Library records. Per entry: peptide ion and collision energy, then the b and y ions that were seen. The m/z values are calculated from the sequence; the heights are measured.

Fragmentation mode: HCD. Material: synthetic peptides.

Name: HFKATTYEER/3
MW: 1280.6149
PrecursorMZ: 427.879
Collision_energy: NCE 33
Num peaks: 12
175.119 46 y(1)
242.637 11 b(4)^2
285.135 35 b(2)
293.161 9 b(5)^2
298.637 9 y(4)^2
304.162 57 y(2)
433.204 79 y(3)
484.267 6 b(4)
596.267 100 y(4)
697.315 49 y(5)
798.363 14 y(6)
869.400 11 y(7)

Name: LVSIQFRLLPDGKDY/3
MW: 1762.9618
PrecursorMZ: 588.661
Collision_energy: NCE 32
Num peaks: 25
182.081 6 y(1)
213.160 49 b(2)
297.108 7 y(2)
300.192 9 b(3)
347.656 11 y(6)^2
422.756 3 b(7)^2
425.203 7 y(3)
479.298 2 b(8)^2
482.225 23 y(4)
538.790 1 y(9)^2
597.251 4 y(5)
612.325 7 y(10)^2
676.354 16 y(11)^2
694.304 63 y(6)
732.896 9 y(12)^2
776.412 100 y(13)^2
791.951 1 b(14)^2
807.388 4 y(7)
825.946 15 y(14)^2
844.504 3 b(7)
920.472 1 y(8)
957.588 12 b(8)
1076.573 2 y(9)
1223.642 3 y(10)
1351.700 2 y(11)

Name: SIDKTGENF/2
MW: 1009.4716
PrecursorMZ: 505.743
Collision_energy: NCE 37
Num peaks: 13
166.086 79 y(1)
201.123 52 b(2)
280.129 23 y(2)
316.150 12 b(3)
444.245 4 b(4)
545.293 24 b(5)
567.241 13 y(5)
602.314 4 b(6)
695.336 22 y(6)
731.357 16 b(7)
810.363 100 y(7)
845.400 8 b(8)
923.447 4 y(8)

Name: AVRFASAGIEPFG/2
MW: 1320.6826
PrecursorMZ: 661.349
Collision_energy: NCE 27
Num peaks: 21
171.113 1 b(2)
223.108 17 y(2)
320.160 100 y(3)
327.214 2 b(3)
380.709 2 b(8)^2
437.251 3 b(9)^2
449.203 6 y(4)
474.282 1 b(4)
501.772 4 b(10)^2
545.319 3 b(5)
550.298 5 b(11)^2
619.309 1 y(6)
623.833 1 b(12)^2
632.352 2 b(6)
690.346 1 y(7)
703.389 4 b(7)
760.410 8 b(8)
777.378 1 y(8)
873.494 18 b(9)
1002.537 89 b(10)
1151.584 1 y(11)

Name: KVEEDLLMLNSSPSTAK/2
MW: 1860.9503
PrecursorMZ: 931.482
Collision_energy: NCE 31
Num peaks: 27
147.113 26 y(1)
218.150 17 y(2)
228.171 18 b(2)
319.198 8 y(3)
357.213 12 b(3)
406.230 7 y(4)
486.256 10 b(4)
503.282 100 y(5)
590.314 26 y(6)
601.283 32 b(5)
677.346 32 y(7)
714.367 28 b(6)
791.389 53 y(8)
827.451 27 b(7)
867.435 15 y(16)^2
904.473 57 y(9)
958.491 21 b(8)
1035.514 70 y(10)
1071.575 16 b(9)
1148.598 34 y(11)
1185.618 6 b(10)
1261.682 20 y(12)
1359.682 10 b(12)
1376.709 18 y(13)
1505.752 15 y(14)
1634.794 27 y(15)
1733.863 6 y(16)

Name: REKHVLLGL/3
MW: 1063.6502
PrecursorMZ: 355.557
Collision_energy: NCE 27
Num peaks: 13
132.102 83 y(1)
189.123 54 y(2)
276.156 4 b(4)^2
286.151 7 b(2)
302.207 3 y(3)
325.690 23 b(5)^2
382.232 56 b(6)^2
414.246 4 b(3)
438.774 31 b(7)^2
467.285 100 b(8)^2
551.305 9 b(4)
650.373 7 b(5)
763.457 6 b(6)